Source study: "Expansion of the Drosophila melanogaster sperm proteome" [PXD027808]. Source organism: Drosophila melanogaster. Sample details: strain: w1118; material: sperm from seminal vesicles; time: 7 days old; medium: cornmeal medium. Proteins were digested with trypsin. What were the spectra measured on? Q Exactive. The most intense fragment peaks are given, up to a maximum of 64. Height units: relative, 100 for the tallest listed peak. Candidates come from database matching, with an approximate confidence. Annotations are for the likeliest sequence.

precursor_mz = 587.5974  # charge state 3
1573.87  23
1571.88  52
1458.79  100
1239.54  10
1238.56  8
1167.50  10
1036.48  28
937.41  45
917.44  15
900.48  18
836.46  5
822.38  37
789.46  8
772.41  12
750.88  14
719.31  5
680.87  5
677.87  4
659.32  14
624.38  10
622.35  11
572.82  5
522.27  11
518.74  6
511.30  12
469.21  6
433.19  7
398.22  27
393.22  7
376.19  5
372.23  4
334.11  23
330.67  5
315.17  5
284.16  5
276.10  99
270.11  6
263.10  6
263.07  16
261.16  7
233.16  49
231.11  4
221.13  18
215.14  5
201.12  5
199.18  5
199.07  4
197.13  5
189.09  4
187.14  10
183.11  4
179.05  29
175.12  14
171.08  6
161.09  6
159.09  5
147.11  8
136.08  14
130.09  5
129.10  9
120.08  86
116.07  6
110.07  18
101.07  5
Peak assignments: F immonium = 120.08 | a2 = 233.16 | y7 = 937.41 | y6 = 822.38 | y8 = 1036.48 | internal DM(+15.99)A = 334.11 | H immonium = 110.07 | Y immonium = 136.08 | y5 = 659.32 | y1 = 175.12 | y4 = 522.27 | b10 = 1239.54 | y10 = 1238.56 | y3 = 393.22 | b2 = 261.16 | y7^2 = 469.21 | y8^2 = 518.74 | b3 = 376.19
Candidates, best first:
- LFDM(+15.99)AMVDYHEFAR | highly likely, 90%
- LFDMAM(+15.99)VDYHEFAR | less likely, 10%
These differ only in where the modification sits.
Modifications: oxidation on M4 | Elemental formula: C79H113N19O23S2 | Calculated monoisotopic mass: 1759.7698 Da | Precursor error: +0.3 ppm | Cleavages seen: 10 of 13 | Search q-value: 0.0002 | Protein match: Dynein-1, subspecies f (Dhc98D, Q9VAV5) | Species: Drosophila melanogaster | Precursor neutral mass: 1759.770 Da | Residues whose order the peaks leave open: L1-F2, A5-M6, F12-A13